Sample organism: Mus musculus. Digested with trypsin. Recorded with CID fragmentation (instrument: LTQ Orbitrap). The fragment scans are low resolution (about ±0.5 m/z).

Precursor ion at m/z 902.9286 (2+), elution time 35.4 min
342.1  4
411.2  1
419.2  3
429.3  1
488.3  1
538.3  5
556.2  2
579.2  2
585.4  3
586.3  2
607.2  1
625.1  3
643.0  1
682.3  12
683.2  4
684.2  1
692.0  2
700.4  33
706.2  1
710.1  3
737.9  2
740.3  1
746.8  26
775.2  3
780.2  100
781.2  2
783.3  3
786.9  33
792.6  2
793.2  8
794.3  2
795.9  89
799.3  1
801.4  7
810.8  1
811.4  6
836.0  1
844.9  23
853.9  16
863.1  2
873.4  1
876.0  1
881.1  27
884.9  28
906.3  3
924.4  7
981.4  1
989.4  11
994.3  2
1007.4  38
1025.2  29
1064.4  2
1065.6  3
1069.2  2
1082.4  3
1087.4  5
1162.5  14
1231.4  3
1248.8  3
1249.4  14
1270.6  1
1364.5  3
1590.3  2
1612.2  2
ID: LTPEDSPALTPPS(+79.97)PFR
Probability correct: 98%
Molecular formula: C78H122N19O28P; Calculated monoisotopic mass: 1803.8444 Da; Precursor error: -1.0 ppm; Intensity explained: 73%; Bond coverage: 9 of 15; Neutral mass: 1803.843 Da; Order not shown by the fragments: L1-T2, P3-E4, P11-S13, P14-R16
Labelled peaks:
419.2  y3
488.3  y4-H3PO4
538.3  b5-H2O
585.4  y5-H3PO4
625.1  b6-H2O
682.3  y6-H3PO4
746.8  y14-H3PO4 2+
780.2  y6
781.2  y6 iso1
783.3  y7-H3PO4
786.9  y14-H2O 2+
793.2  b8-H2O
794.3  b8-H2O iso1
795.9  y14 2+
811.4  b8
853.9  precursor-H3PO4 2+
881.1  y7
906.3  b9-H2O
924.4  b9
994.3  y8
1007.4  b10-H2O
1025.2  b10
1064.4  y10-H3PO4
1065.6  y9
1162.5  y10
1249.4  y11
1364.5  y12